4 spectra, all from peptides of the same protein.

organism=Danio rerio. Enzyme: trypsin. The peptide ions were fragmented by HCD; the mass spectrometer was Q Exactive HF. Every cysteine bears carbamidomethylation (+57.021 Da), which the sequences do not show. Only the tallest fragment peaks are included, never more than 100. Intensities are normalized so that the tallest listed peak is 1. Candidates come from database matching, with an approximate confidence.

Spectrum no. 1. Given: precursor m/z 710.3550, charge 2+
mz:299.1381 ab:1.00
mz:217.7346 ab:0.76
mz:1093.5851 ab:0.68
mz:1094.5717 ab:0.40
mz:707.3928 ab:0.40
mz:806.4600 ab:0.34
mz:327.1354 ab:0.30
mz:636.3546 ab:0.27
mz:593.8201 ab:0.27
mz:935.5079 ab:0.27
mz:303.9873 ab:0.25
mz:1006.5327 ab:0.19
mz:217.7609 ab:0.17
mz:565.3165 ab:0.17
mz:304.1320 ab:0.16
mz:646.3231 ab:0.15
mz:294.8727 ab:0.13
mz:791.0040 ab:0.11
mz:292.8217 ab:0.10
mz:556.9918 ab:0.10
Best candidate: YYSAEVASLTTSK
Match confidence: 0.99
Other candidates: nothing close
Fragment ions: a2 = 299.1381 | y11 = 1093.5851 | y7 = 707.3928 | y8 = 806.4600 | b2 = 327.1354 | y6 = 636.3546 | y9 = 935.5079 | y10 = 1006.5327

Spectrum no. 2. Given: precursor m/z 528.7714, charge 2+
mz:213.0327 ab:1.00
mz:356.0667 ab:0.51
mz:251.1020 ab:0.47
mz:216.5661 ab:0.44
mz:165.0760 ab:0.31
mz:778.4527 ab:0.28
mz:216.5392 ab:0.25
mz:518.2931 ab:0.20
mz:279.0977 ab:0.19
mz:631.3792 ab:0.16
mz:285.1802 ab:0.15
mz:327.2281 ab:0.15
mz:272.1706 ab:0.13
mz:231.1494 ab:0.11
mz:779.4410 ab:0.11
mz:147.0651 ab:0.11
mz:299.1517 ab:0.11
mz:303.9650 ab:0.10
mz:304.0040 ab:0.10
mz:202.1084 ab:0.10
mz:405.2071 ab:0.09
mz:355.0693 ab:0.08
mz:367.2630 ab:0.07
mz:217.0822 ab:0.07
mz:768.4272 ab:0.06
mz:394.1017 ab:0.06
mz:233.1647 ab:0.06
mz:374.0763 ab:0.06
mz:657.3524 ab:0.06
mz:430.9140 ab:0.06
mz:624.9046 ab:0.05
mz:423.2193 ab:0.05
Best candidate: DYFIINGSK
Match confidence: 0.99
Other candidates: nothing close
Fragment ions: a2 = 251.1020 | y7 = 778.4527 | y5 = 518.2931 | b2 = 279.0977 | y6 = 631.3792 | y4 = 405.2071

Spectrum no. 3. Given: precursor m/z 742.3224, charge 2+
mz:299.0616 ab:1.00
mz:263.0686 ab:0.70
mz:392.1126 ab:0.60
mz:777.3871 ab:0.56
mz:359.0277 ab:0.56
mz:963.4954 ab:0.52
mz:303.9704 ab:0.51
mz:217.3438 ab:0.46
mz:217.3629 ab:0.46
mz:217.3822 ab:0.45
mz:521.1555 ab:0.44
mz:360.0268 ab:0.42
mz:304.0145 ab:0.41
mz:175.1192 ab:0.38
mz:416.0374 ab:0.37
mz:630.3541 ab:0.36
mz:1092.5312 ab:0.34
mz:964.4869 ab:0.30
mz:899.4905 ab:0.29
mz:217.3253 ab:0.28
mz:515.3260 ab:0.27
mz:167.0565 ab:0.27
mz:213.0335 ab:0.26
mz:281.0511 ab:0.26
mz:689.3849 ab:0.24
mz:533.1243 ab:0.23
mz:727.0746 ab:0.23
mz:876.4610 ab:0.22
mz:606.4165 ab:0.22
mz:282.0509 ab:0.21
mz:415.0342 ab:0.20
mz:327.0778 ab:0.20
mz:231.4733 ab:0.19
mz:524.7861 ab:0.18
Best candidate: M(+15.99)DEESVM(+15.99)DAGVIR
Match confidence: 0.99
Other candidates: nothing close
Fragment ions: b2 = 263.0686 | b3 = 392.1126 | y7 = 777.3871 | y9 = 963.4954 | b4 = 521.1555 | y1 = 175.1192 | y6 = 630.3541 | y10 = 1092.5312 | y9-CH4SO = 899.4905 | y5 = 515.3260 | y8 = 876.4610

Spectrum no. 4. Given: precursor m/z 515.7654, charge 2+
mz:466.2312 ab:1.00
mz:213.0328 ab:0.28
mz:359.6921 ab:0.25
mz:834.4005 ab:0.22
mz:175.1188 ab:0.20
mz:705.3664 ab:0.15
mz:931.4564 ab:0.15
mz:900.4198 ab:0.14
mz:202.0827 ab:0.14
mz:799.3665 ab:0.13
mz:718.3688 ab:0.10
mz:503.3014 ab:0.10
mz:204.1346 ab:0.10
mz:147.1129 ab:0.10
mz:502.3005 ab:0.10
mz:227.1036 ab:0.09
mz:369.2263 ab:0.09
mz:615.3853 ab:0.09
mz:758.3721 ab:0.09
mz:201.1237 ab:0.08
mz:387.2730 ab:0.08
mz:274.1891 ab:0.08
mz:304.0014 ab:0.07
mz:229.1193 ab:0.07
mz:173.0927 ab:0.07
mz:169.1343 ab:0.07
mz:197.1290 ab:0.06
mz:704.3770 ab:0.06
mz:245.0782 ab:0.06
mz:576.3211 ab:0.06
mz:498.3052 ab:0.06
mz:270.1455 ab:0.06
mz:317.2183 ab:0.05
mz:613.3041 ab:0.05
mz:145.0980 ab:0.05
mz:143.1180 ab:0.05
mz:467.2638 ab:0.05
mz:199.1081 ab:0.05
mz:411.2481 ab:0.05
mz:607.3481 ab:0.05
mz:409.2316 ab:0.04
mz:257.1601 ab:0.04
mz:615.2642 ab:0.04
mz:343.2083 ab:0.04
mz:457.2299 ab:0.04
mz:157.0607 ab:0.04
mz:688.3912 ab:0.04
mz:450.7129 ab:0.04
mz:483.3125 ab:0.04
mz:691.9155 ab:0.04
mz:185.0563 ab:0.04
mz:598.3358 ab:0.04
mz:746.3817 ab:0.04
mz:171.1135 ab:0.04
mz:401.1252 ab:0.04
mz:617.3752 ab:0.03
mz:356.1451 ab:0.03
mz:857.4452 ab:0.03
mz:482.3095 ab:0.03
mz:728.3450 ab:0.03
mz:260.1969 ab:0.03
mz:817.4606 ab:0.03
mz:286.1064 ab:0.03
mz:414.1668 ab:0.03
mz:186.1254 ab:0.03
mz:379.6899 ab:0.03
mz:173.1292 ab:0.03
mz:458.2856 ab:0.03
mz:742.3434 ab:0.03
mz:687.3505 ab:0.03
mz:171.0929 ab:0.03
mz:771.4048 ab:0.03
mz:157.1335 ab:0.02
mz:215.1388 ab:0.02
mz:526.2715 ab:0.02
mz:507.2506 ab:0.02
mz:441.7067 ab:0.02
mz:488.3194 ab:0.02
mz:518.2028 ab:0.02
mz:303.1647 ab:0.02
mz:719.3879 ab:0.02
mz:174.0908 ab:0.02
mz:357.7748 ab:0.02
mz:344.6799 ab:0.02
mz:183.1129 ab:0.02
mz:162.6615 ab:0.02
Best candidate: VPEECVLGK
Match confidence: 0.99
Other candidates: nothing close
Fragment ions: y8(2+) = 466.2312 | y7 = 834.4005 | y6 = 705.3664 | y8 = 931.4564 | y2 = 204.1346 | y1 = 147.1129 | a2 = 169.1343 | b2 = 197.1290 | y5 = 576.3211 | y3 = 317.2183 | y8-H2O(2+) = 457.2299 | internal PEE = 356.1451 | y2-H2O = 186.1254 | y6-H2O = 687.3505 | parent-NH3(2+) = 507.2506

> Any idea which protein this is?
Short/branched chain specific acyl-CoA dehydrogenase, mitochondrial (acadsb, F1QFQ7).

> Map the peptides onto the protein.
MDEESVMDAGVIR (71-83), DYFIINGSK (185-193), VPEECVLGK (258-266), YYSAEVASLTTSK (360-372).

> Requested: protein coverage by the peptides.
Coverage 10% (44/422 residues).